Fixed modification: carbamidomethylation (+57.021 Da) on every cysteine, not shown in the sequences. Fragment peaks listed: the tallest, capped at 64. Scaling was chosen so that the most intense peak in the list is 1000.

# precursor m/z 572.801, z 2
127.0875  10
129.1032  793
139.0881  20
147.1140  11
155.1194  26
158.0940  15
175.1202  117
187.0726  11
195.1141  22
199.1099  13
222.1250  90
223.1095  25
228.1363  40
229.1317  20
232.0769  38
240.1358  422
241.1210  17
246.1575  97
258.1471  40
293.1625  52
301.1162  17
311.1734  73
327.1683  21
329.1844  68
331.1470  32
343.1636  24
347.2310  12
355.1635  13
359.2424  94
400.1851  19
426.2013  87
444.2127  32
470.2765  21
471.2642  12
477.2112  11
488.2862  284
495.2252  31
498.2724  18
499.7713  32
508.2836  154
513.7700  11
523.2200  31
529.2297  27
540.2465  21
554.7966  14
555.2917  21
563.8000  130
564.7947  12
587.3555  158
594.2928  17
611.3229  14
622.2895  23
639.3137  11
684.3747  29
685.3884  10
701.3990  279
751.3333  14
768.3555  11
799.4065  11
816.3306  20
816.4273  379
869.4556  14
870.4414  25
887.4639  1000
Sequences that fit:
  EKADNVEIAR, near certain
Modified residues: none | Elemental formula: C47H81N15O18 | Intensity explained: 71% | Bonds covered: 9 of 9 | Species: Trichoplusia ni
Annotated peaks:
175.1202  y1
246.1575  y2
359.2424  y3
488.2862  y4
587.3555  y5
701.3990  y6
816.4273  y7
887.4639  y8
508.2836  y9^2
258.1471  b2
329.1844  b3
444.2127  b4
158.0940  y1-NH3
229.1317  y2-NH3
470.2765  y4-H2O
471.2642  y4-NH3
684.3747  y6-NH3
799.4065  y7-NH3
869.4556  y8-H2O
870.4414  y8-NH3
499.7713  y9-NH3^2
240.1358  b2-H2O
241.1210  b2-NH3
311.1734  b3-H2O
426.2013  b4-H2O
540.2465  b5-H2O
639.3137  b6-H2O
768.3555  b7-H2O
563.8000  precursor-H2O^2
187.0726  int AD
301.1162  int ADN
343.1636  int NVE
400.1851  int ADNV

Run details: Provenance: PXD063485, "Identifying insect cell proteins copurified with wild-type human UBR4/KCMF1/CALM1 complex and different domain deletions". Organism of origin: Trichoplusia ni. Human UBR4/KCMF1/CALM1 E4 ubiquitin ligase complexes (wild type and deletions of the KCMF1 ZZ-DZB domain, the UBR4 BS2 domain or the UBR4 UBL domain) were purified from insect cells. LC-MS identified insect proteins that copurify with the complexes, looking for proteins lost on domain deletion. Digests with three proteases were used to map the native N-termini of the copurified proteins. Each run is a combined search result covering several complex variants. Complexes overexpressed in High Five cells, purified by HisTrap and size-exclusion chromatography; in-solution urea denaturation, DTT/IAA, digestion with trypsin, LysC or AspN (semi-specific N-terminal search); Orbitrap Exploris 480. Sample details: strain: High Five cells; material: purified recombinant human UBR4/KCMF1/CALM1 complex with copurified insect proteins; extract: HisTrap affinity and size-exclusion purification. The protease here was trypsin. For these measurements the instrument was Orbitrap Exploris 480 and fragmentation was done by HCD.